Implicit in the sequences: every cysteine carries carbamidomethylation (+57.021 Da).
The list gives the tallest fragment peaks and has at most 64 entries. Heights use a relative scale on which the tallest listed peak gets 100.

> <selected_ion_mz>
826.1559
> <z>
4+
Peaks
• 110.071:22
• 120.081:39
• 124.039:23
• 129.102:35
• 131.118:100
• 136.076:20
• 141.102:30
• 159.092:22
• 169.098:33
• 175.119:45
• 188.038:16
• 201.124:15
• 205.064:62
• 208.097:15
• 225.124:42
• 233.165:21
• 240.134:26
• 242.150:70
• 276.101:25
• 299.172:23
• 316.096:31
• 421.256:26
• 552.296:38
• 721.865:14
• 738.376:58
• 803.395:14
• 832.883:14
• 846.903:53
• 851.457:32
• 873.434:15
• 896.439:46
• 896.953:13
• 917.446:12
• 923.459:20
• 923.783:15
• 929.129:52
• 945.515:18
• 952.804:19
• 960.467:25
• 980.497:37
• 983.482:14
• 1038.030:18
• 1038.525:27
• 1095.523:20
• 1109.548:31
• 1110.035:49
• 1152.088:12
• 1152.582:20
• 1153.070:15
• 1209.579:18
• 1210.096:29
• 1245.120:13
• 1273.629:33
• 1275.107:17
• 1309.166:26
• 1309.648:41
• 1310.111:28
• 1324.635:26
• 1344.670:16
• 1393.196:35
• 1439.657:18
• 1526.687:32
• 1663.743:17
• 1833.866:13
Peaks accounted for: 175.119 y1 +R, 421.256 y3 +FV, 552.296 y4 +M, 738.376 y5 +W, 851.457 y6 +L, 980.497 y7 +E, 1109.548 y8 +E, 1324.635 y10 +SQ, 1439.657 y11 +D, 1526.687 y12 +S, 1663.743 y13 +H, 1833.866 y15 +GL, 917.446 y15++, 1038.030 y17++ +KI, 1095.523 y18++ +D, 1152.088 y19++ +L, 1209.579 y20++ +D, 1245.120 y21++ +A, 1273.629 y22++ +G, 1344.670 y24++ +AA, 1393.196 y25++ +P, 929.129 y25+++, 952.804 y26+++ +A, 242.150 b2 +LQ, 299.172 b3 +G, 225.124 b2-NH3, 923.459 b19-NH3++, 141.102 internal-AP-CO, 169.098 internal-AP, 205.064 internal-GM[Oxidation], 240.134 internal-APA, 276.101 internal-GM[Oxidation]A, 110.071 imm H, 120.081 imm F, 159.092 imm W, 1038.525 y17++ isotope, 1152.582 y19++ isotope
Candidate: LQGM[Oxidation]APAAGADLDKIGLHSDSQEELWMFVR (confidence 99%)
Chemical formula: C144H225N39O46S2
Calculated monoisotopic mass: 3300.5907 Da
Mass error: +1.1 ppm
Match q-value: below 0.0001
Source protein: Collagen alpha-1(XVII) chain (COL17A1, Q9UMD9)
Position in protein: 524-553
Taxon: Homo sapiens
Observed mass: 3300.594 Da

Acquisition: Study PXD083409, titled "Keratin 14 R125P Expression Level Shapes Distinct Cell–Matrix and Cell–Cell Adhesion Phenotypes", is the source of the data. The sample under study is from Homo sapiens. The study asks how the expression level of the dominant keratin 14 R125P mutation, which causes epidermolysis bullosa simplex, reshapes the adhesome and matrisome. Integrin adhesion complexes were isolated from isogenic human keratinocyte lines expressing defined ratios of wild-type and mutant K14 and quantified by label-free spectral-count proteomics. Conditions of this sample: material: integrin adhesion complexes from keratinocytes; time: 72 h culture; extract: DTBP-crosslinked integrin adhesion complex isolation, in-gel trypsin digestion. Digestion: trypsin. Measured on Q Exactive HF.